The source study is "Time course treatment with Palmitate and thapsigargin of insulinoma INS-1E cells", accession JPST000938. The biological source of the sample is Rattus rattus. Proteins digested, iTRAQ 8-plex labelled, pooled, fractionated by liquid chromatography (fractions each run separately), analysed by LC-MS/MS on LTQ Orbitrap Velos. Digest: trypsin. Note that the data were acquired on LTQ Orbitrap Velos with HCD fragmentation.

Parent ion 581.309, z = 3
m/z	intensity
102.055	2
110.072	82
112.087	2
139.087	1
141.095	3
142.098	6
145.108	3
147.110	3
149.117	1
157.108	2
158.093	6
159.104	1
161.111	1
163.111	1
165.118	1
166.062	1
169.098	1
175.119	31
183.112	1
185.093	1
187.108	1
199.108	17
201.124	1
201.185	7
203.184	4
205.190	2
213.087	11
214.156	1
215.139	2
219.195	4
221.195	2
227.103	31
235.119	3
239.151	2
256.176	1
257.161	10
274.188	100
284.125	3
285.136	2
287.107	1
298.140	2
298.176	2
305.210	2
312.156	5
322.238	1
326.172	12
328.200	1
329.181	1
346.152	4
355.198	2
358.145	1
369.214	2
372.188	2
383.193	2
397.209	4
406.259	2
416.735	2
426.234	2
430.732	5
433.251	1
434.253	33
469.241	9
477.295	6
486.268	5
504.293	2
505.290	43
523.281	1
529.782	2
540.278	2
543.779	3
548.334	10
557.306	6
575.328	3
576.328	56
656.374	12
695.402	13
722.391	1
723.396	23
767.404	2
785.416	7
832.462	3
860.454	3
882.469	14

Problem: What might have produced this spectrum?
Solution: [iTRAQ8plex]-EAAFHPEVAPDVR [confident]

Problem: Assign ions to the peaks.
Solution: 175.119 y1, 274.188 y2, 486.268 y4, 557.306 y5, 656.374 y6, 785.416 y7, 882.469 y8, 434.253 b1, 505.290 b2, 576.328 b3, 723.396 b4, 860.454 b5, 430.732 b5 2+, 543.779 b7 2+, 157.108 y1-H2O, 158.093 y1-NH3, 256.176 y2-H2O, 257.161 y2-NH3, 372.188 y3-NH3, 469.241 y4-NH3, 540.278 y5-NH3, 767.404 y7-H2O, 406.259 a1, 477.295 a2, 548.334 a3, 695.402 a4, 832.462 a5, 169.098 int(AP), 185.093 int(PD-CO), 199.108 int(PE-CO), 213.087 int(PD), 227.103 int(PE), 235.119 int(HP), 284.125 int(APD), 285.136 int(FH), 312.156 int(PDV), 326.172 int(PEV), 383.193 int(VAPD), 397.209 int(PEVA), 102.055 Imm-E, 110.072 Imm-H, 112.087 Imm-R-NH3, 305.210 cleaved tag

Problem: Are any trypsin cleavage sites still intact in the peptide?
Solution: There are none.

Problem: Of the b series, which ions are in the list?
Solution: b1, b2, b3, b4, b5 and b7.